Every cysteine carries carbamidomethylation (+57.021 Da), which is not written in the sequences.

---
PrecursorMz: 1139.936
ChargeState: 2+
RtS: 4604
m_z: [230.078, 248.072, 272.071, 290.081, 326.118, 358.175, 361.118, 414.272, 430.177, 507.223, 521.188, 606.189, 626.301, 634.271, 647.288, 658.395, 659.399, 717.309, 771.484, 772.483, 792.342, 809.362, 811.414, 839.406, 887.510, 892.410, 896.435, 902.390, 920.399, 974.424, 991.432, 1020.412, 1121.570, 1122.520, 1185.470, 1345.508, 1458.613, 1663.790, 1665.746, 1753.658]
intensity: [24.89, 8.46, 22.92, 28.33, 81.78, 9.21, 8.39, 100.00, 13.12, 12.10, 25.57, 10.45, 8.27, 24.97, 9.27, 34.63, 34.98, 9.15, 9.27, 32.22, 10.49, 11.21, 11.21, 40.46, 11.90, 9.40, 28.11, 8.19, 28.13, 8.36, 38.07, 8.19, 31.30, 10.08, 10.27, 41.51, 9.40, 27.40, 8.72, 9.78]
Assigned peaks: 230.078 -> b2; 326.118 -> y2; 361.118 -> int(AEC); 606.189 -> b5; 1185.470 -> y10; 1345.508 -> y11; 1753.658 -> b15
Shortlist:
#1 NDSCEQSICNCDKAAAECF 0.90
Elemental formula: C87H135N27O37S4; Monoisotopic mass: 2277.8395 Da; Matched intensity: 21%; Bond coverage: 6 of 18; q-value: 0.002; Measured neutral mass: 2277.857 Da; Cleavage: one end was not made by the enzyme; Order taken from the database: N1-D2, S3-E5, Q6-I8, N10-A15, A16-E17, C18-F19

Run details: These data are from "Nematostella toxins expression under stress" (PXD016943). Sample from Nematostella vectensis. Sample conditions: material: whole polyps (3 females pooled); strain: North Carolina population; treatment: control (20 °C, normal conditions). Protein cleavage by trypsin. Fragment spectra were generated by HCD and measured on Q Exactive.